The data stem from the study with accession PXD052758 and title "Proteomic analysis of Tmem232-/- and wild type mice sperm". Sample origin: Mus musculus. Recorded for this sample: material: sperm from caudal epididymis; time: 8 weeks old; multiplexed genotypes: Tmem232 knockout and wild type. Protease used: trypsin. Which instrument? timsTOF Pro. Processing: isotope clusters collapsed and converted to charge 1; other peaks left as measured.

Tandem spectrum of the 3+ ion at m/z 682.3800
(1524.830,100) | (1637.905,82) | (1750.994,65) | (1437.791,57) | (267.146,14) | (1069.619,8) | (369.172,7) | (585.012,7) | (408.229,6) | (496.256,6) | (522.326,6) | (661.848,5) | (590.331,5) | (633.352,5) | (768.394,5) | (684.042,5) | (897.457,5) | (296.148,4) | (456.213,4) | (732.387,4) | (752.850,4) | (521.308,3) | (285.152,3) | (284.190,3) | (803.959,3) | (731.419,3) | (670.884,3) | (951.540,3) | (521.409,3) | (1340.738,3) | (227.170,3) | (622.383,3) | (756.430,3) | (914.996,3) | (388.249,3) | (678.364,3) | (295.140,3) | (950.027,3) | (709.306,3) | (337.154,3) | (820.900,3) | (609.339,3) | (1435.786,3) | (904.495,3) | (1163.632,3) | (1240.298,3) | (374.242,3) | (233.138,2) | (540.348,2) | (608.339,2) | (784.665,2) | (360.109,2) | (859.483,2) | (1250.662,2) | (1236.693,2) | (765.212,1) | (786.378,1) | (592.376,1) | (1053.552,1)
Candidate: FFILSPGVDPLKDVEALGK
Probability correct: 99%
Other possibilities: -
PTMs: none
Formula: C97H153N21O27
Matched intensity: 73%
Backbone bonds with an ion: 9 of 18
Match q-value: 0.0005
Measured neutral mass: 2044.118 Da
Order not shown by the fragments: G7-D9, P10-L11, K12-E15, A16-G18
Peaks accounted for: [(388.249, "y4"), (859.483, "y8"), (1069.619, "y10"), (1340.738, "y13"), (670.884, "y13^2"), (1437.791, "y14"), (1524.830, "y15"), (1637.905, "y16"), (1750.994, "y17"), (295.140, "b2"), (408.229, "b3"), (521.308, "b4"), (608.339, "b5"), (950.027, "b18^2"), (633.352, "y12-H2O^2"), (590.331, "b5-H2O"), (267.146, "a2"), (374.242, "internal FIL")]